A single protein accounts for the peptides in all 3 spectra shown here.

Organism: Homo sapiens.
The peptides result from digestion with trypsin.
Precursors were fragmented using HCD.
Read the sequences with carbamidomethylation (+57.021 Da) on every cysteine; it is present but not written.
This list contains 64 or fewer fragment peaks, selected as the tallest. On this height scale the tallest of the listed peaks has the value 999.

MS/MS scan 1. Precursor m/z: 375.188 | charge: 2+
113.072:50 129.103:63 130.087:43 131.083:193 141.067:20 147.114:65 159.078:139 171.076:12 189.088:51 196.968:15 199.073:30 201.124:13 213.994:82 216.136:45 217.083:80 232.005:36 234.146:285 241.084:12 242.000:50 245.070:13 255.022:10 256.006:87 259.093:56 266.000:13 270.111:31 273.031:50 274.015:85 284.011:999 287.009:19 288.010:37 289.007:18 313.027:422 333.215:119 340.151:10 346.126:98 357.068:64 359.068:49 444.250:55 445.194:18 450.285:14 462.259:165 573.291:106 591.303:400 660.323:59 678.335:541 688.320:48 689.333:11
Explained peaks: 147.114 [y1 +K] | 234.146 [y2 +S] | 333.215 [y3 +V] | 462.259 [y4 +E] | 591.303 [y5 +E] | 678.335 [y6 +S] | 159.078 [b2 +AS] | 129.103 [y1-H2O] | 130.087 [y1-NH3] | 216.136 [y2-H2O] | 444.250 [y4-H2O] | 573.291 [y5-H2O] | 660.323 [y6-H2O] | 141.067 [b2-H2O] | 270.111 [b3-H2O] | 131.083 [a2] | 189.088 [int(SE-CO)] | 199.073 [int(SE-H2O)] | 217.083 [int(SE)] | 241.084 [int(EE-H2O)] | 259.093 [int(EE)] | 346.126 [int(SEE)] | 445.194 [int(SEEV)]
Peptide matches:
1) ASEEVSK, 99%

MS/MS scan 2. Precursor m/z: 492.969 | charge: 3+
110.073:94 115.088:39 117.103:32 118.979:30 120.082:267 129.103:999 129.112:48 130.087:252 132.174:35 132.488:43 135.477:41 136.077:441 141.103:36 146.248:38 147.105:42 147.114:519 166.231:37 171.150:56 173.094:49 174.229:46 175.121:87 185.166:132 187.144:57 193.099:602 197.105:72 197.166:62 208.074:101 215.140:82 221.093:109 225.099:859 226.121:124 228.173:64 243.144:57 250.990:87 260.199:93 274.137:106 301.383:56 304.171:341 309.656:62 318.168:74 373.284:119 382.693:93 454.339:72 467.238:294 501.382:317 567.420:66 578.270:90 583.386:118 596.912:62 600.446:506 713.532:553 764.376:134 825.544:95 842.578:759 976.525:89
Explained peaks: 147.114 [y1 +K] | 260.199 [y2 +L] | 373.284 [y3 +I] | 187.144 [y3++] | 501.382 [y4 +K] | 600.446 [y5 +V] | 713.532 [y6 +I] | 842.578 [y7 +E] | 225.099 [b2 +SH] | 467.238 [b4 +KN] | 318.168 [b6++ +PA] | 764.376 [b7 +E] | 382.693 [b7++] | 976.525 [b9 +IV] | 129.103 [y1-H2O] | 130.087 [y1-NH3] | 825.544 [y7-NH3] | 274.137 [b5-NH3++] | 309.656 [b6-NH3++] | 197.105 [a2] | 228.173 [int(VK)] | 454.339 [int(IVKI)] | 110.073 [Imm-H]
Peptide matches:
1) SHKNPAEIVKILK, 99%

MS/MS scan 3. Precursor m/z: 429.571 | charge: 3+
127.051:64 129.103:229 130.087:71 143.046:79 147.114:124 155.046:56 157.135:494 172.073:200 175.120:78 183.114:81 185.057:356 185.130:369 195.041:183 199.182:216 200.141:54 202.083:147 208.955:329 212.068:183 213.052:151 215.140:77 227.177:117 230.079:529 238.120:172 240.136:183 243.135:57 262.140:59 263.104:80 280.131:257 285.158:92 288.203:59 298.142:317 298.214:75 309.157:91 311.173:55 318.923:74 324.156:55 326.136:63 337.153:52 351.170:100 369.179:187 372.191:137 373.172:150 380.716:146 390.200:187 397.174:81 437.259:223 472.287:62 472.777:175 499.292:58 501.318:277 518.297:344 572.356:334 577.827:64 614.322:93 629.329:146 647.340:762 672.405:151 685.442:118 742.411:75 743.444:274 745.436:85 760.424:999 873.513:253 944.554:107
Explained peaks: 147.114 [y1 +K] | 262.140 [y2 +D] | 390.200 [y3 +Q] | 518.297 [y4 +K] | 647.340 [y5 +E] | 760.424 [y6 +L] | 380.716 [y6++] | 873.513 [y7 +I] | 437.259 [y7++] | 944.554 [y8 +A] | 472.777 [y8++] | 230.079 [b2 +DN] | 129.103 [y1-H2O] | 130.087 [y1-NH3] | 372.191 [y3-H2O] | 373.172 [y3-NH3] | 629.329 [y5-H2O] | 742.411 [y6-H2O] | 577.827 [y10-NH3++] | 212.068 [b2-H2O] | 213.052 [b2-NH3] | 326.136 [b3-NH3] | 397.174 [b4-NH3] | 202.083 [a2] | 157.135 [int(LA-CO)] | 185.130 [int(LA)] | 199.182 [int(IL-CO)] | 215.140 [int(LE-CO)] | 227.177 [int(IL)] | 243.135 [int(LE)] | 298.214 [int(LAI)] | 499.292 [int(LEKQ)]
Peptide matches:
1) DNLAILEKQDK, 99%

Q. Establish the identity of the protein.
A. Calcium-binding protein 39-like (CAB39L, Q9H9S4).

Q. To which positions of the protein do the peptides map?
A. SHKNPAEIVKILK (10-22), DNLAILEKQDK (23-33), ASEEVSK (38-44).

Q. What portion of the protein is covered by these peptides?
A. 9%, that is 31 of 337 residues.